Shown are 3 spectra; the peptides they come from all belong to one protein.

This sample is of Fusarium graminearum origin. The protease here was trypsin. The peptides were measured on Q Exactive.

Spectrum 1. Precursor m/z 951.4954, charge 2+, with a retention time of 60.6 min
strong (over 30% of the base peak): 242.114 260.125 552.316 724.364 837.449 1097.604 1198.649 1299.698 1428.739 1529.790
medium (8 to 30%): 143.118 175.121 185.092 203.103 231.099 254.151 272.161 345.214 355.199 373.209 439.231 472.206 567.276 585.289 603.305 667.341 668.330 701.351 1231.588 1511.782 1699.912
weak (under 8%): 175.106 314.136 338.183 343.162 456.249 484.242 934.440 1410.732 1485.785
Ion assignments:
y1+ +R	175.121
y2+ +Y	338.183
y3+ +T	439.231
y4+ +L	552.316
y5+ +D	667.341
y6+ +G	724.364
y7+ +I	837.449
y9+ +FI	1097.604
y10+ +T	1198.649
y11+ +T	1299.698
y12+ +E	1428.739
y13+ +T	1529.790
b2+ +TT	203.103
b3+ +G	260.125
b4+ +I	373.209
b6+ +TE	603.305
y12-H2O+	1410.732
y13-H2O+	1511.782
b2-H2O+	185.092
b3-H2O+	242.114
b4-H2O+	355.199
b5-H2O+	456.249
b6-H2O+	585.289
a2+	175.106
a4+	345.214
TE internal	231.099
TGI-H2O internal	254.151
TGI internal	272.161
Call: TTGITETTFIIGDLTYR
Est. probability: 99%

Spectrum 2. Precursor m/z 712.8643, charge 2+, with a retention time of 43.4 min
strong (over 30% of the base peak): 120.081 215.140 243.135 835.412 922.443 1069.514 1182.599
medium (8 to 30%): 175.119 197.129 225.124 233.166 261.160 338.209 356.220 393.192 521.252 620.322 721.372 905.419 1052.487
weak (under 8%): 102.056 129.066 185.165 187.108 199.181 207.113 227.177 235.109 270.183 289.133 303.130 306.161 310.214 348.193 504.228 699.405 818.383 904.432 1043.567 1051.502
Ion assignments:
y1+ +R	175.119
y2+ +M	306.161
y3+ +S	393.192
y4+ +Q	521.252
y5+ +V	620.322
y6+ +T	721.372
y7+ +N	835.412
y8+ +S	922.443
y9+ +F	1069.514
y10+ +I	1182.599
b2+ +EI	243.135
b3+ +I	356.220
y2-NH3+	289.133
y4-NH3+	504.228
y7-NH3+	818.383
y8-H2O+	904.432
y8-NH3+	905.419
y9-H2O+	1051.502
y9-NH3+	1052.487
b2-H2O+	225.124
b3-H2O+	338.209
a1+	102.056
a2+	215.140
II-CO internal	199.181
FS-CO internal	207.113
II internal	227.177
IF-CO internal	233.166
FS internal	235.109
IF internal	261.160
SNT internal	303.130
IFS internal	348.193
imm F	120.081
Call: EIIFSNTVQSMR
Est. probability: 99%

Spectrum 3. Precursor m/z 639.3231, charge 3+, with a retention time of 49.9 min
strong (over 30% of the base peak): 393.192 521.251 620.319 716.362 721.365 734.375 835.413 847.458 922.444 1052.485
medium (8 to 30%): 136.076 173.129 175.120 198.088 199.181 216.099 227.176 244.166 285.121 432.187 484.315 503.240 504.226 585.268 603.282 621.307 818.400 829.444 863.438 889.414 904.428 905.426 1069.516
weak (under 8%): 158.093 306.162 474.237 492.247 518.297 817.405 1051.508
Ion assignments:
y1+ +R	175.120
y2+ +M	306.162
y3+ +S	393.192
y4+ +Q	521.251
y5+ +V	620.319
y6+ +T	721.365
y7+ +N	835.413
y8+ +S	922.444
y9+ +F	1069.516
b4+	492.247
b6+ +EI	734.375
b7+ +I	847.458
y1-NH3+	158.093
y4-H2O+	503.240
y4-NH3+	504.226
y7-H2O+	817.405
y8-H2O+	904.428
y8-NH3+	905.426
y9-H2O+	1051.508
y9-NH3+	1052.485
b4-H2O+	474.237
b5-H2O+	603.282
b6-H2O+	716.362
b7-H2O+	829.444
NT-H2O internal	198.088
II-CO internal	199.181
NT internal	216.099
II internal	227.176
KEII internal	484.315
FKEI internal	518.297
Call: ESFKEIIFSNTVQSMR
Est. probability: 99%

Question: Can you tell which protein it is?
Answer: Uncharacterized protein (FUG_LOCUS407374, A0A2H3HBK8, Gibberella zeae).

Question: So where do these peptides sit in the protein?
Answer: ESFKEIIFSNTVQSMR (67-82), EIIFSNTVQSMR (71-82), TTGITETTFIIGDLTYR (181-197).

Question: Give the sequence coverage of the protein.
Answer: They cover 9% of the protein, 33 of its 353 residues.